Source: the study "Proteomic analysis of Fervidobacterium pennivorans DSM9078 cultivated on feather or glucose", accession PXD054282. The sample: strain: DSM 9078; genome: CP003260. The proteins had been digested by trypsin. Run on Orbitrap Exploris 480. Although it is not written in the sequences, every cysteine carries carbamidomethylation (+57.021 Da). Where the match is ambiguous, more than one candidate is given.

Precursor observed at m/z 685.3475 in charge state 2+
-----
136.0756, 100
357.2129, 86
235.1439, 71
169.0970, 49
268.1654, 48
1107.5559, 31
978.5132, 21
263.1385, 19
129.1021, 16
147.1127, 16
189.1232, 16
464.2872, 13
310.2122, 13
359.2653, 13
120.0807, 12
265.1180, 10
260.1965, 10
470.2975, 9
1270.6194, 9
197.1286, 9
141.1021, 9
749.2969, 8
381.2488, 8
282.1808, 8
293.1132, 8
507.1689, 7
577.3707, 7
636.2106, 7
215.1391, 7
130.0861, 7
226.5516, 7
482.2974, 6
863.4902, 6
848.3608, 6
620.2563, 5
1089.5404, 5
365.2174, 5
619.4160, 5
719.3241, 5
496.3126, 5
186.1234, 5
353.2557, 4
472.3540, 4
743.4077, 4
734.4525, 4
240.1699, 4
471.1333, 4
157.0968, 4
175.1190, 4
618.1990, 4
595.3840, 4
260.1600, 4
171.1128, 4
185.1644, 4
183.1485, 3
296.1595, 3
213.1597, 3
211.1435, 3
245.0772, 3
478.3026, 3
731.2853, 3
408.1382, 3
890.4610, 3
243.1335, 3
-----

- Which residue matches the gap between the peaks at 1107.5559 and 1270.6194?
  That is a gap of 163.0635, so it matches tyrosine (Y) (residue mass 163.0633).

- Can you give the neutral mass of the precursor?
  That works out to 1368.680 Da: (m/z − 1.00728) × 2.

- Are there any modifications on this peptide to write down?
  Nope.

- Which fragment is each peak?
  136.0756 imm(Y), 235.1439 a2, 1107.5559 y9, 978.5132 y8, 263.1385 b2, 129.1021 y1-H2O, 147.1127 y1, 310.2122 y5^2, 359.2653 y3, 120.0807 imm(F), 265.1180 int YE-CO, 260.1965 y2, 1270.6194 y10, 293.1132 int YE, 507.1689 int DEDF, 130.0861 y1-NH3, 863.4902 y7, 1089.5404 y9-H2O, 619.4160 y5, 472.3540 y4, 185.1644 int IV-CO, 213.1597 int IV, 245.0772 int ED, 408.1382 int YED

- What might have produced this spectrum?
  #1 VYEDEDFIVIK | 99%

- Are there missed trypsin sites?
  No missed sites.

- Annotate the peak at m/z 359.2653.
  The ion observed at m/z 359.2653 is y3. It represents the last 3 residues (VIK), charge 1+.

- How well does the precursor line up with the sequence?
  Compared with the calculated m/z (685.3479), the error amounts to -0.6 ppm.

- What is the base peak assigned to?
  m/z 136.0756 = imm(Y); the immonium ion of tyrosine.